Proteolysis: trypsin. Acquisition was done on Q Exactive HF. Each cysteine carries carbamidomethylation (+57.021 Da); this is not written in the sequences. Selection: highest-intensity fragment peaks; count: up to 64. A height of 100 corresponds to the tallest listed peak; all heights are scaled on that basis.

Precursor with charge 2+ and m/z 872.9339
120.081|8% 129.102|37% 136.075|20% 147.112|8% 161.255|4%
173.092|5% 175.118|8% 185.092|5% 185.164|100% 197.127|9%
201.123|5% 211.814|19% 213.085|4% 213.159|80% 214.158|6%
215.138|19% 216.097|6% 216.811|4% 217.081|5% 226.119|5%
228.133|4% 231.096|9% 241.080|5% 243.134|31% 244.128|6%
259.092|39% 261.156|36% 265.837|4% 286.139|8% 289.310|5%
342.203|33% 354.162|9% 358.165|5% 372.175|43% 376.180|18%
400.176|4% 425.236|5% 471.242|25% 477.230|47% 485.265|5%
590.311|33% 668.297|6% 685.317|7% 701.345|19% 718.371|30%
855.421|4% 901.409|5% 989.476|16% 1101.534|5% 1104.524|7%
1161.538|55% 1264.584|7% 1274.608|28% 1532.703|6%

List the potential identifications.
VLEELGDDGVQLTDNK
Confidence: secure, 99%

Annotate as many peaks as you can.
| m/z | ion |
|---|---|
| 129.102 | y1-18 |
| 147.112 | y1 |
| 185.164 | a2 |
| 197.127 | int LT-18 |
| 213.159 | b2 |
| 215.138 | int LT |
| 217.081 | int TD |
| 228.133 | int VQ |
| 231.096 | int EE-28 |
| 241.080 | int EE-18 |
| 243.134 | int LE |
| 244.128 | y2-17 |
| 259.092 | int EE |
| 261.156 | y2 |
| 286.139 | int LGD |
| 342.203 | b3 |
| 354.162 | int LEE-18 |
| 358.165 | y3-18 |
| 372.175 | int LEE |
| 376.180 | y3 |
| 400.176 | int DGVQ |
| 471.242 | b4 |
| 477.230 | y4 |
| 485.265 | int LEEL |
| 590.311 | y5 |
| 701.345 | y6-17 |
| 718.371 | y6 |
| 989.476 | y9 |
| 1104.524 | y10 |
| 1161.538 | y11 |
| 1274.608 | y12 |
| 1532.703 | y14 |

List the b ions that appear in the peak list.
b2, b3 and b4.

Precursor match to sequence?
+0.3 ppm, based on a calculated m/z of 872.9336.

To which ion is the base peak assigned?
m/z 185.164 = a2; the first 2 residues (VL), charge 1+, minus CO.